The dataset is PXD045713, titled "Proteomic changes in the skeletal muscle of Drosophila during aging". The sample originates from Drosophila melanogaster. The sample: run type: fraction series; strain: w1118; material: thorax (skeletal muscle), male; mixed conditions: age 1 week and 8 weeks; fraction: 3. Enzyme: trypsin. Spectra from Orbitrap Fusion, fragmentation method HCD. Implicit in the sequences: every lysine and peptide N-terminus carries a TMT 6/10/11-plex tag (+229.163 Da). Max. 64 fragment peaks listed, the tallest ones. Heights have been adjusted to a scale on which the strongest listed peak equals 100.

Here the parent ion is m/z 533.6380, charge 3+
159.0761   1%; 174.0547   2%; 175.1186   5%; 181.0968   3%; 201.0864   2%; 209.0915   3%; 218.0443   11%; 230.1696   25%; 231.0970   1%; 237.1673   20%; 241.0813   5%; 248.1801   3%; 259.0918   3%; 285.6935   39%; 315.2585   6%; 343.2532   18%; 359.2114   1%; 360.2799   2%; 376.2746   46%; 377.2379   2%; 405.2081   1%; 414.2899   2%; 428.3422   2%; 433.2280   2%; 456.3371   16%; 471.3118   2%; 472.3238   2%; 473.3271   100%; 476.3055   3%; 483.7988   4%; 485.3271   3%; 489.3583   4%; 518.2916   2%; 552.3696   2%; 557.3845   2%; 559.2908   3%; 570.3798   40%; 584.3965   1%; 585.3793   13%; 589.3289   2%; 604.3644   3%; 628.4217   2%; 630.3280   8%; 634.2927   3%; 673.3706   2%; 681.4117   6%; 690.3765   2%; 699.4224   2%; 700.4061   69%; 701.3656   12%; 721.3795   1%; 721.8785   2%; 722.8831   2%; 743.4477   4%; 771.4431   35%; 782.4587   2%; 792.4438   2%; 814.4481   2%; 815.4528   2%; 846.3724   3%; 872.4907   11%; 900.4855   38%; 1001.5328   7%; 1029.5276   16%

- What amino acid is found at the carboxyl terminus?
  Lysine, written K.

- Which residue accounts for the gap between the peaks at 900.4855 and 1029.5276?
  Subtraction gives 129.0421, which matches the residue mass of glutamate (E) (129.0426).

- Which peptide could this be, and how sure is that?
  #1 LIEDAEEPPK | 99%

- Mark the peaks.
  {"y2": 473.3271, "b4": 700.4061, "y1": 376.2746, "y3": 570.3798, "y3++": 285.6935, "b6": 900.4855, "b5": 771.4431, "cleaved tag": 230.1696, "y2++": 237.1673, "b1": 343.2532, "b7": 1029.5276, "b2": 456.3371, "b3": 585.3793, "a6": 872.4907, "a7": 1001.5328, "y4-H2O": 681.4117, "a1": 315.2585, "int(EE-H2O)": 241.0813, "a5": 743.4477, "int(EE)": 259.0918, "y3-H2O": 552.3696, "int(AE)": 201.0864, "a3": 557.3845, "a2": 428.3422, "y4": 699.4224, "int(EE-CO)": 231.0970}

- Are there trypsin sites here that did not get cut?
  Zero.

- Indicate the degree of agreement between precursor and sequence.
  Using the theoretical m/z of 533.6396, one obtains an error of -2.9 ppm.

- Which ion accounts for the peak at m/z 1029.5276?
  m/z: 1029.5276 | Ion: b7 | Description: the first 7 residues (LIEDAEE), charge 1+

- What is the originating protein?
  Large ribosomal subunit protein mL45 (mRpL45, Q9VCX3), residues 313 to 322.